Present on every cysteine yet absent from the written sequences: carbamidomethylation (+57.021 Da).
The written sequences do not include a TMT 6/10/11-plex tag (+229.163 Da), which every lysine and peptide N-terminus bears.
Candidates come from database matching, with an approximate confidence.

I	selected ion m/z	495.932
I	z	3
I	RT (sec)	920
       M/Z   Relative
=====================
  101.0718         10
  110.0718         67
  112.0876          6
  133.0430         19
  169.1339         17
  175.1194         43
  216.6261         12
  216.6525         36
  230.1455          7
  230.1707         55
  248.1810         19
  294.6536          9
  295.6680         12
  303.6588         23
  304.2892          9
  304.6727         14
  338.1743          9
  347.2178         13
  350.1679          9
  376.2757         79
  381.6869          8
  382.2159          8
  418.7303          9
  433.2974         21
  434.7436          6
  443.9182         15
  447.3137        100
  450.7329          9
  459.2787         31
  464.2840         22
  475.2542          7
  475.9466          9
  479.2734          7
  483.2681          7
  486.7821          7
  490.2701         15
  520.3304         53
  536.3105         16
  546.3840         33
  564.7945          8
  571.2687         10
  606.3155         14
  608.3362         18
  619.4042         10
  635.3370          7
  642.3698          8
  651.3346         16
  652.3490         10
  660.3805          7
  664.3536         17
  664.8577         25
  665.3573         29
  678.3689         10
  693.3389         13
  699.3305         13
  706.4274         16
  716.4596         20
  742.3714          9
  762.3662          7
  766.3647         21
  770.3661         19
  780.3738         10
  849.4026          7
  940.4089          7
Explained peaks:
m/z 376.28: y1
m/z 447.31: y2
m/z 546.38: y3
m/z 459.28: b2
m/z 606.32: b3
m/z 693.34: b4
m/z 780.37: b5
m/z 940.41: b6
m/z 762.37: b5-H2O
m/z 101.07: imm. Q
m/z 133.04: imm. C(cam)
m/z 230.17: intact tag
Ranking:
1. TQM[Oxidation]SSCVAK: confident, 99%
Modified residues: oxidation on M3; Explained intensity: 32%; Cleavages seen: 7 of 8; Species: Rattus norvegicus

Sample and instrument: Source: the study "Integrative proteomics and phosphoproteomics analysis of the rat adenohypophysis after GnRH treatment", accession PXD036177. Origin (species): Rattus norvegicus. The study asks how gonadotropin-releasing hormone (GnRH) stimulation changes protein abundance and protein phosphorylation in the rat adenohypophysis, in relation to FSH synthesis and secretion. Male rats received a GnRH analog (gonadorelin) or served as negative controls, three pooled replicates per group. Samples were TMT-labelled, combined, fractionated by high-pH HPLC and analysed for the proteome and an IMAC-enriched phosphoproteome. The protease used was trypsin. Spectra were recorded on Q Exactive HF using HCD fragmentation.